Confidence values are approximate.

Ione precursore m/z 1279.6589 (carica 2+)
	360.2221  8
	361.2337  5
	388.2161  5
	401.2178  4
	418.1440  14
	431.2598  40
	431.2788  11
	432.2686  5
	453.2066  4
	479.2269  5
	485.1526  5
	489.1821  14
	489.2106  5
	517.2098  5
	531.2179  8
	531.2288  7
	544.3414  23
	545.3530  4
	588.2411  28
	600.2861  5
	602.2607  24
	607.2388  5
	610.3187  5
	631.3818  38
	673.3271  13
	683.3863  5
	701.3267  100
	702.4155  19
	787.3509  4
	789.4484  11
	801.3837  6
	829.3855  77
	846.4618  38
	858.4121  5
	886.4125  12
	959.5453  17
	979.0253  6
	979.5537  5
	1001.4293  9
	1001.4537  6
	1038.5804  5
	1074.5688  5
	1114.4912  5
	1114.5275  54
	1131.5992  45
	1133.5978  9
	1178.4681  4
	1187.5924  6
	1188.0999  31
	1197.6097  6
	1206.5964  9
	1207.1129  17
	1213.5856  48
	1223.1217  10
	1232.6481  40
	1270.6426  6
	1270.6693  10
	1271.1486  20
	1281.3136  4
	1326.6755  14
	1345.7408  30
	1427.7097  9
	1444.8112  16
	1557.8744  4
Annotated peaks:
y3+ 360.2221
y4+ 431.2598
y5+ 544.3414
y6+ 631.3818
y7+ 702.4155
y8+ 789.4484
y9+ 846.4618
y10+ 959.5453
y11+ 1074.5688
y12+ 1131.5992
y13+ 1232.6481
y14+ 1345.7408
y15+ 1444.8112
y16+ 1557.8744
y20++ 979.0253
y24++ 1187.5924
y25++ 1223.1217
b5+ 531.2179
b6+ 602.2607
b7+ 701.3267
b8+ 829.3855
b9+ 886.4125
b10+ 1001.4293
b11+ 1114.5275
b12+ 1213.5856
b13+ 1326.6755
b14+ 1427.7097
a9+ 858.4121
prec-H2O++ 1270.6426
prec-NH3++ 1271.1486
Possible peptides:
1) IAGC[Carbamidomethyl]EAVQGDIVITGDLGSASIANVK, 99%
Matched intensity: 73%
Species: Pichia kluyveri
Order not fixed by the main ion series: G3-E5, N24-K26

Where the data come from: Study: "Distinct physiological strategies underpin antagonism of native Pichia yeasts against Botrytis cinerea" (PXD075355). Species in the dataset: Pichia kudriavzevii and Pichia kluyveri. Conditions of this sample: material: cells from culture; treatment: mono-culture. Enzymatic digestion was performed using trypsin. Measurements were performed with timsTOF Pro as the instrument.